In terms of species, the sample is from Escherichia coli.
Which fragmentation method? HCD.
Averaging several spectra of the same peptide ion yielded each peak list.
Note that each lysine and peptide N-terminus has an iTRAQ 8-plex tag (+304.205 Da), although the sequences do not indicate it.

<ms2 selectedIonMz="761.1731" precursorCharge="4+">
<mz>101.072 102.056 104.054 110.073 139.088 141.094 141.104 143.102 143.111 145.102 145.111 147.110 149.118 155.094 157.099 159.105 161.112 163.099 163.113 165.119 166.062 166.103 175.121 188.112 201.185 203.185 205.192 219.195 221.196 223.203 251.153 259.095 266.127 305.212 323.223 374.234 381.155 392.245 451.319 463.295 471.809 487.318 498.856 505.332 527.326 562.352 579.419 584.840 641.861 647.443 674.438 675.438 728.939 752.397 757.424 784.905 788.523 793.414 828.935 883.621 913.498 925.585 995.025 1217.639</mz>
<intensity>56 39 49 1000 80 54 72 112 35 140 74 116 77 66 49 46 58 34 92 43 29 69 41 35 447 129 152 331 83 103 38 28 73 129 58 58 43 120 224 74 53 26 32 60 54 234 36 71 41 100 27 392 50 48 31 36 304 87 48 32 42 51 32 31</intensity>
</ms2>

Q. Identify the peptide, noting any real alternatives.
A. SIGLIHQDNSTDAMEEIKK
Match confidence: 99%

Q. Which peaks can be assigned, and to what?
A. 101.07 imm(Q) | 102.06 imm(E) | 104.05 imm(M) | 110.07 imm(H) | 251.15 int. IH | 259.10 int. EE | 266.13 int. HQ | 305.21 cleaved tag | 381.16 int. HQD | 392.25 b1 | 451.32 y1 | 463.30 b6^2+ | 487.32 b2-H2O | 498.86 y3^2+ | 505.33 b2 | 527.33 b7^2+ | 562.35 b3 | 584.84 b8^2+ | 641.86 b9^2+ | 647.44 a4 | 675.44 b4 | 728.94 y7^2+ | 784.91 b12-NH3^2+ | 788.52 b5 | 793.41 b12^2+ | 828.94 b13^2+ | 883.62 y2 | 925.59 b6 | 995.03 y12^2+

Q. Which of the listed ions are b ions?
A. b1, b2, b3, b4, b5, b6, b7, b8, b9, b12 and b13.

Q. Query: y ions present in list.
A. y1, y2, y3, y7 and y12.